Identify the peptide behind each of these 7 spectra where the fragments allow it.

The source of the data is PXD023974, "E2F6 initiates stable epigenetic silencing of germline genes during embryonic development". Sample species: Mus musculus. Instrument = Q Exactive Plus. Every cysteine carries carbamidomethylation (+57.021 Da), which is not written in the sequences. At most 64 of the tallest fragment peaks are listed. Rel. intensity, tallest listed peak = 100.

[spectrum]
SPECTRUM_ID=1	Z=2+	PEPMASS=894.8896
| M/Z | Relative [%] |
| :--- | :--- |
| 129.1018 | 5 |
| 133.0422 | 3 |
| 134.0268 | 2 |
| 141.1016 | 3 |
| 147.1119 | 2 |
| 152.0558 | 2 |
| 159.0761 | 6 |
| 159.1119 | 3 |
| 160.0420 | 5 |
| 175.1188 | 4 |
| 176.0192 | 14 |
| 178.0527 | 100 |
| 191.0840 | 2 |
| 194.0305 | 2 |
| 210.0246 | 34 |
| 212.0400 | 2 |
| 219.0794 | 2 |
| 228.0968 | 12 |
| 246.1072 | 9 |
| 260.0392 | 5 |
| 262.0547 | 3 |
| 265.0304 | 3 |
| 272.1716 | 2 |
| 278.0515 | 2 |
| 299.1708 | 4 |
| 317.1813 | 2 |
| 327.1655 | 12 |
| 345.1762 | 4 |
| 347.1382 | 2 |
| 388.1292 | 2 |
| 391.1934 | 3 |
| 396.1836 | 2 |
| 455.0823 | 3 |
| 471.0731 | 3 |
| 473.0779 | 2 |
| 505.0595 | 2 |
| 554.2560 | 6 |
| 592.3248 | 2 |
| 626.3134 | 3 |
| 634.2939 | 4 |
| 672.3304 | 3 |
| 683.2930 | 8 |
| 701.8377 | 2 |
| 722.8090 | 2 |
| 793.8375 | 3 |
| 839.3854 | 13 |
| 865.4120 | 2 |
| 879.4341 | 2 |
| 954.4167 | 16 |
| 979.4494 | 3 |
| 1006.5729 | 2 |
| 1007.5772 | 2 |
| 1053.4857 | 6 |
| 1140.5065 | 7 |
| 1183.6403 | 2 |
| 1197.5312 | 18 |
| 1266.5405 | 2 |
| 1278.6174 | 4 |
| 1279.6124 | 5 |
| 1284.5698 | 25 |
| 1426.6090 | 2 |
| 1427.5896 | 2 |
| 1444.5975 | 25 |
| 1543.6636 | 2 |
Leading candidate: SASVCSGSVDGVEYSER - 99%
Residues the ladder does not order: S1-A2, G11-V12, S15-E16
Assigned peaks: 133.0422: immonium C(cam), 159.0761: b2, 175.1188: y1, 228.0968: b3-H2O, 246.1072: b3, 317.1813: a4, 327.1655: b4-H2O, 345.1762: b4, 347.1382: int SVC, 391.1934: y3, 554.2560: y4, 683.2930: y5, 722.8090: y13++, 839.3854: y7, 954.4167: y8, 1053.4857: y9, 1140.5065: y10, 1197.5312: y11, 1266.5405: y12-H2O, 1284.5698: y12, 1427.5896: y13-NH3, 1444.5975: y13, 1543.6636: y14

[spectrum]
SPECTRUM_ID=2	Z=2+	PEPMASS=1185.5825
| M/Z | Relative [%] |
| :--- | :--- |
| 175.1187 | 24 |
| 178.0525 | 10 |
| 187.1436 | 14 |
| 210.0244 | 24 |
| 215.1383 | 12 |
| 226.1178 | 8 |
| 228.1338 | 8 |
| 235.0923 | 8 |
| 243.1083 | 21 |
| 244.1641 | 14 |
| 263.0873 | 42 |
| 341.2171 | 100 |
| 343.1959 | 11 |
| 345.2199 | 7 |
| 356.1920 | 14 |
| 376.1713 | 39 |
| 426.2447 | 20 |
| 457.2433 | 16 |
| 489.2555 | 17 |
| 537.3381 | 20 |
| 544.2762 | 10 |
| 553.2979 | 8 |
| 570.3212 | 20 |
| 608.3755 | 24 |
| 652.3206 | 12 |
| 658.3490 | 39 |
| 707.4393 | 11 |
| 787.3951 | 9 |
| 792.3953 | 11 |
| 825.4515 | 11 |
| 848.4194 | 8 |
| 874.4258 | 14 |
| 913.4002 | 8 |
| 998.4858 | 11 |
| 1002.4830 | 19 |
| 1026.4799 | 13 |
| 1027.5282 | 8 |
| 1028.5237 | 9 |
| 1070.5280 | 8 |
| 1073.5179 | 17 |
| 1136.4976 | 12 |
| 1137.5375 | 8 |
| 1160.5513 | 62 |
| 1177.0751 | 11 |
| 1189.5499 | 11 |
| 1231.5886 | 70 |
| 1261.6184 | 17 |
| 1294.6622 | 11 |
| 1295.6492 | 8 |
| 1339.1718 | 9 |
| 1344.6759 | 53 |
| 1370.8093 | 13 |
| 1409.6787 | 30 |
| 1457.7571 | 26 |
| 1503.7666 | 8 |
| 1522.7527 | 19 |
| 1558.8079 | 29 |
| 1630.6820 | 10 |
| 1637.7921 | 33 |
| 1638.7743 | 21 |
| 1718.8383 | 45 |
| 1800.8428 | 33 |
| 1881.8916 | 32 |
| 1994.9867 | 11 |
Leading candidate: MMILYCTLLASAQSEPEKER - 99%
Residues the ladder does not order: P16-E19
Assigned peaks: 175.1187: y1, 187.1436: int TL-CO, 215.1383: int TL, 235.0923: a2, 263.0873: b2, 343.1959: int LASA, 376.1713: b3, 489.2555: b4, 544.2762: y4-NH3, 652.3206: b5, 658.3490: y5, 787.3951: y6, 874.4258: y7, 913.4002: b7, 998.4858: a8, 1002.4830: y8, 1026.4799: b8, 1073.5179: y9, 1160.5513: y10, 1177.0751: precursor-NH3++, 1231.5886: y11, 1344.6759: y12, 1457.7571: y13, 1558.8079: y14, 1718.8383: y15, 1881.8916: y16, 1994.9867: y17

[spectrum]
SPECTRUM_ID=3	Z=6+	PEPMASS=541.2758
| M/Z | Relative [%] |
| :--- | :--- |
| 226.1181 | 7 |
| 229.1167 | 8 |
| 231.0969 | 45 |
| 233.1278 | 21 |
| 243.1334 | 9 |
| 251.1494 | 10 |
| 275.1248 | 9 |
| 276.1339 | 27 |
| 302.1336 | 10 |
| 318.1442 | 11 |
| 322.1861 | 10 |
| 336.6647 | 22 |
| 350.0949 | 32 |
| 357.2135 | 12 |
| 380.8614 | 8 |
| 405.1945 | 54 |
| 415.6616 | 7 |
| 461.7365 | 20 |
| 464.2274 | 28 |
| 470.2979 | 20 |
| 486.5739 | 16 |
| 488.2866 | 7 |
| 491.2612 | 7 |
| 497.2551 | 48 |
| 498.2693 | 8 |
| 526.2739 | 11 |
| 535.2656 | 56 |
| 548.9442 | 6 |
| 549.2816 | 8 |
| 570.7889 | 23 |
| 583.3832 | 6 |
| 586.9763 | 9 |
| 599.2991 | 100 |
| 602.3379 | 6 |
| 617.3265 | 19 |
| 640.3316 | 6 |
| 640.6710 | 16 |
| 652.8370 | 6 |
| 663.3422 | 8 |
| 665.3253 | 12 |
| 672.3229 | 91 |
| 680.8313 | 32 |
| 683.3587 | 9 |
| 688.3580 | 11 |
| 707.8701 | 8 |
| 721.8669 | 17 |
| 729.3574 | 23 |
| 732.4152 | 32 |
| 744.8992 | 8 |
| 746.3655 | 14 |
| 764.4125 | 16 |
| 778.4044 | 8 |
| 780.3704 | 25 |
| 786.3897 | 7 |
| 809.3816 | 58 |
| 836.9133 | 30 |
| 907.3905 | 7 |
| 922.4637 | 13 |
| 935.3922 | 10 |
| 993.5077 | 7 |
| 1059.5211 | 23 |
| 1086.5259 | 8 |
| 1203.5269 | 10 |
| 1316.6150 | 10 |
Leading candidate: TEAEQCKNLELKDLLPYGFAIHHAGMTR - 99%
Residues the ladder does not order: T1-E2, E4-E10, K12-D13, G25-R28
Assigned peaks: 229.1167: int DL, 231.0969: b2, 243.1334: int LE, 251.1494: int IH, 275.1248: int HH, 276.1339: int GFA, 302.1336: b3, 318.1442: int PYG, 322.1861: int AIH, 336.6647: y6++, 357.2135: int LKD, 380.8614: y10+++, 405.1945: y7++, 461.7365: y8++, 464.2274: y4, 470.2979: int LKDL, 486.5739: y13+++, 497.2551: y9++, 535.2656: y5, 570.7889: y10++, 599.2991: y11++, 672.3229: y6, 680.8313: y12++, 729.3574: y13++, 780.3704: b13++, 809.3816: y7, 836.9133: b14++, 922.4637: y8, 993.5077: y9, 1203.5269: b10, 1316.6150: b11

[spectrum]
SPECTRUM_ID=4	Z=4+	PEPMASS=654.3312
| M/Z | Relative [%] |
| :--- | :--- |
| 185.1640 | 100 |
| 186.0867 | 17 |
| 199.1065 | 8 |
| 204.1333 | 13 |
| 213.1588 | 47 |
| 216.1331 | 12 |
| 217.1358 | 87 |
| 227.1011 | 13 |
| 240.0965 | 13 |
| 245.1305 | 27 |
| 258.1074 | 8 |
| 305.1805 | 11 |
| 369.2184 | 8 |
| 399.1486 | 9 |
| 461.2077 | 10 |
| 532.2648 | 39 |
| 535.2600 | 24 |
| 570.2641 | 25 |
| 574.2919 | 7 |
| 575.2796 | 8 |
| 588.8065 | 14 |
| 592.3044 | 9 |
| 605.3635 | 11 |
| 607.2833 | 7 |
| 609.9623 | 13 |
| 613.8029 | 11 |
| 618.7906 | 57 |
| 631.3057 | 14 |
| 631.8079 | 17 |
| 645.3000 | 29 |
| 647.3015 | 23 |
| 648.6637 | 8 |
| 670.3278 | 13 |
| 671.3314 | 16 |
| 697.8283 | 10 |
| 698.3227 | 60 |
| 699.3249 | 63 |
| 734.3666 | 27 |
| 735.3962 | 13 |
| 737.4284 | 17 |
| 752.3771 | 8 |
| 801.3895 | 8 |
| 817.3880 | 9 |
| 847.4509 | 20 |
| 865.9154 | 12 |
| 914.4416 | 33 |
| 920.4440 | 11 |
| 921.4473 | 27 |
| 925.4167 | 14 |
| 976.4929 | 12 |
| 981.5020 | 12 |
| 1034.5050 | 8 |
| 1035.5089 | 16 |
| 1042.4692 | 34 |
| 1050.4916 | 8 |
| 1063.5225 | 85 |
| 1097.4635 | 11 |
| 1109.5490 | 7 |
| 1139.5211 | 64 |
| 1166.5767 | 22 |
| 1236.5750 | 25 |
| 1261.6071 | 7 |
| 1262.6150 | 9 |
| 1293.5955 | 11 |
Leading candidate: none found

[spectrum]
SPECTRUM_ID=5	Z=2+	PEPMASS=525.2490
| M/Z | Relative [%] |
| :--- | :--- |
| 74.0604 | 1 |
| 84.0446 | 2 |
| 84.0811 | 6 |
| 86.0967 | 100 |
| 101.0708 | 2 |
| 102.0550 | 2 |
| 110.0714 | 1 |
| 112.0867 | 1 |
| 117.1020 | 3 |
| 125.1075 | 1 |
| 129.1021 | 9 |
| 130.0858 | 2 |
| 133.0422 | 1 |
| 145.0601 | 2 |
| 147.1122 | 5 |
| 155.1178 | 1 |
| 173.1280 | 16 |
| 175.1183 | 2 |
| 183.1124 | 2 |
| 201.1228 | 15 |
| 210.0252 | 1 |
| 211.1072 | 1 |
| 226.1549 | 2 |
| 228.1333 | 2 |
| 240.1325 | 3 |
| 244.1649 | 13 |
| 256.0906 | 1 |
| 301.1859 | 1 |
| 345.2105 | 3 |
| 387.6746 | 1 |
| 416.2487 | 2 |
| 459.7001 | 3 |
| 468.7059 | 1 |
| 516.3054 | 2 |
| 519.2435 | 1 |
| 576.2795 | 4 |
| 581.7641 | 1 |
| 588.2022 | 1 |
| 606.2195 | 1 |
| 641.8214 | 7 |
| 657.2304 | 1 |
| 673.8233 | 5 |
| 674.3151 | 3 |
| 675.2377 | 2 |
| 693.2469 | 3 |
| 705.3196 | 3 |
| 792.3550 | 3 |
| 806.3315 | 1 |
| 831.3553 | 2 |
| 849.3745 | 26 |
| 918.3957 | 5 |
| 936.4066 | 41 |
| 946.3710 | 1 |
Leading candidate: ISGSECATPK - 99%
Residues the ladder does not order: none
Assigned peaks: 74.0604: immonium T, 84.0446: immonium E-H2O, 84.0811: immonium K-NH3, 86.0967: immonium L/I, 102.0550: immonium E, 129.1021: y1-H2O, 130.0858: y1-NH3, 133.0422: immonium C(cam), 145.0601: int SG, 147.1122: y1, 173.1280: a2, 183.1124: b2-H2O, 201.1228: b2, 226.1549: y2-H2O, 240.1325: b3-H2O, 244.1649: y2, 345.2105: y3, 387.6746: y7-H2O++, 416.2487: y4, 459.7001: y9-H2O++, 468.7059: y9++, 576.2795: y5, 705.3196: y6, 792.3550: y7, 806.3315: b8, 849.3745: y8, 918.3957: y9-H2O, 936.4066: y9

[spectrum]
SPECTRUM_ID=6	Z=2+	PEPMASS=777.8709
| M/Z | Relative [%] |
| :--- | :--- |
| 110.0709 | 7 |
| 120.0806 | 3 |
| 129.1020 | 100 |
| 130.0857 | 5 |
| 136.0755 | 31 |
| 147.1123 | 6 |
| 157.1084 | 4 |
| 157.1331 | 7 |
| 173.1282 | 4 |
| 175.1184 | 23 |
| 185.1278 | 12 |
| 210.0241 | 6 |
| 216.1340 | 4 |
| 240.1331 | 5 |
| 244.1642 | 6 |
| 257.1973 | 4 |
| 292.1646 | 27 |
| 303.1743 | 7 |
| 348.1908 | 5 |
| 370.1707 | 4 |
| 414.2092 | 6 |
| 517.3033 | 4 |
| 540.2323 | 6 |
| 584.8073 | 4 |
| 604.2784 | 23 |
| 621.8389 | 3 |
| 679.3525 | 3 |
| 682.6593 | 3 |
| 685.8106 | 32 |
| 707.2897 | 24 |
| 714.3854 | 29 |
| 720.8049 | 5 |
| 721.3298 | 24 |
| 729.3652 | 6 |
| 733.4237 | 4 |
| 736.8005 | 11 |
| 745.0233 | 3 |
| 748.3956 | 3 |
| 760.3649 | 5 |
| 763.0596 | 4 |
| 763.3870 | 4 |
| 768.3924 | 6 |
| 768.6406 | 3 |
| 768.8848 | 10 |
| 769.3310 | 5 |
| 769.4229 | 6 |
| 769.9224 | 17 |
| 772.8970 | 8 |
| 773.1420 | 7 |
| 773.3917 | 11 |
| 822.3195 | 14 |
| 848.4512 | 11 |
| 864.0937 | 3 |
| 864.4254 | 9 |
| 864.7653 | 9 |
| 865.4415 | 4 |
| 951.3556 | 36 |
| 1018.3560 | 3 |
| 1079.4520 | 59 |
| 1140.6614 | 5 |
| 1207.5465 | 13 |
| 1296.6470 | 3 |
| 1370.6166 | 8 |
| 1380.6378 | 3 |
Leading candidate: IAYKKEDCGWER - 99%
Residues the ladder does not order: C8-E11
Assigned peaks: 136.0755: immonium Y, 157.1084: y1-H2O, 157.1331: a2, 175.1184: y1, 185.1278: b2, 257.1973: int KK, 292.1646: int YK, 348.1908: b3, 540.2323: y8++, 604.2784: y9++, 685.8106: y10++, 707.2897: y5, 721.3298: y11++, 733.4237: b6, 822.3195: y6, 848.4512: b7, 951.3556: y7, 1079.4520: y8, 1207.5465: y9, 1370.6166: y10

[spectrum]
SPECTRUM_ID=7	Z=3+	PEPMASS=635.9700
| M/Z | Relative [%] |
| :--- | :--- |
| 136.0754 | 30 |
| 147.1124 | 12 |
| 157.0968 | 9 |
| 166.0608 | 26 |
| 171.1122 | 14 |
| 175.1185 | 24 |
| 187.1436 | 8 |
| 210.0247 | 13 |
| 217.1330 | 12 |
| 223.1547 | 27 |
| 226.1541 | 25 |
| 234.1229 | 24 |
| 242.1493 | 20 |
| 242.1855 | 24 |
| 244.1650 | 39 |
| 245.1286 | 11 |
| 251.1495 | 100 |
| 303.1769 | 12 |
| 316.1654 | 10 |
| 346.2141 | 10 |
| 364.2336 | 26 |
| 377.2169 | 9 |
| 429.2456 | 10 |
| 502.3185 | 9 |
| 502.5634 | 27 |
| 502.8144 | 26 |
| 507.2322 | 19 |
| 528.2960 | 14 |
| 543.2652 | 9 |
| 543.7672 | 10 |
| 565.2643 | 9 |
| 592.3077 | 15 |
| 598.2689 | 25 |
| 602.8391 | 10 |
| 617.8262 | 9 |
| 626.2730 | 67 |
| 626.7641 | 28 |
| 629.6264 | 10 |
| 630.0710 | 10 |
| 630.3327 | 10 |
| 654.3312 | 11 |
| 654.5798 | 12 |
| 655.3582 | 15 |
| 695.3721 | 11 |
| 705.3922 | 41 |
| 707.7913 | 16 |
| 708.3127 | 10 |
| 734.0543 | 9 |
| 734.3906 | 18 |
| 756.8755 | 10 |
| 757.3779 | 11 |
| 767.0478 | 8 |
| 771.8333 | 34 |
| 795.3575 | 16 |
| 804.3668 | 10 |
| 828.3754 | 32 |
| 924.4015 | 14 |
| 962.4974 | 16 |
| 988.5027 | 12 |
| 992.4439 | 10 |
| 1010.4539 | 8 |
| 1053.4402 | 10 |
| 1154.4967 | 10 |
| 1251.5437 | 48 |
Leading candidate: LHLGAYPTEECKACTR - 99%
Residues the ladder does not order: G4-Y6, C11-K12, A13-T15
Assigned peaks: 136.0754: immonium Y, 171.1122: int LG, 175.1185: y1, 223.1547: a2, 242.1493: int LGA, 251.1495: b2, 364.2336: b3, 507.2322: y4, 598.2689: y15+++, 626.2730: y10++, 626.7641: y10++ isotope, 655.3582: b6, 734.3906: b7-H2O, 771.8333: y13++, 795.3575: y6, 828.3754: y14++, 924.4015: y7, 1053.4402: y8, 1154.4967: y9, 1251.5437: y10